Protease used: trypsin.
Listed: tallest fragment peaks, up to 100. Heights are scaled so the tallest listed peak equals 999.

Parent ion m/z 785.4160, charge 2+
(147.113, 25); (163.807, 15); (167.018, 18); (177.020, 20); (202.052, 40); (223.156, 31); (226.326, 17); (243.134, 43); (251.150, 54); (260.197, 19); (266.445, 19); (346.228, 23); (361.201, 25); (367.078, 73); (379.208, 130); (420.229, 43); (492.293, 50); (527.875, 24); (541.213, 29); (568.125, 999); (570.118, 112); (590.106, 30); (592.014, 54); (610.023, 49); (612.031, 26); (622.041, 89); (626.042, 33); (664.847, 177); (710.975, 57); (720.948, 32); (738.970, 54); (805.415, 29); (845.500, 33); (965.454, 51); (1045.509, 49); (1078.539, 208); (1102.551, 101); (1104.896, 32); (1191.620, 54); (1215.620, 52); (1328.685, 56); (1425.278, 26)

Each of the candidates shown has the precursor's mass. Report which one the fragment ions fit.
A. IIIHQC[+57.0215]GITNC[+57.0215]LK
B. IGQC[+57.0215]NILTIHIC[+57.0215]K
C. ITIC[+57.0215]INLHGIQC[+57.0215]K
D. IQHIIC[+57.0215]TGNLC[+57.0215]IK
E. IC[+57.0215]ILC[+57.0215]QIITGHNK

Choice D (IQHIIC[+57.0215]TGNLC[+57.0215]IK). Matched b and y ion counts: 5 for A, 2 for B, 1 for C, 11 for D and 1 for E.

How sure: almost certain
What each peak is: 1078.539 is y9+ | 664.847 is y11++ | 379.208 is b3+ | 1328.685 is y11+ | 1191.620 is y10+ | 965.454 is y8+ | 492.293 is b4+ | 420.229 is y3+ | 805.415 is y7+ | 361.201 is b3-H2O+ | 147.113 is y1+ | 260.197 is y2+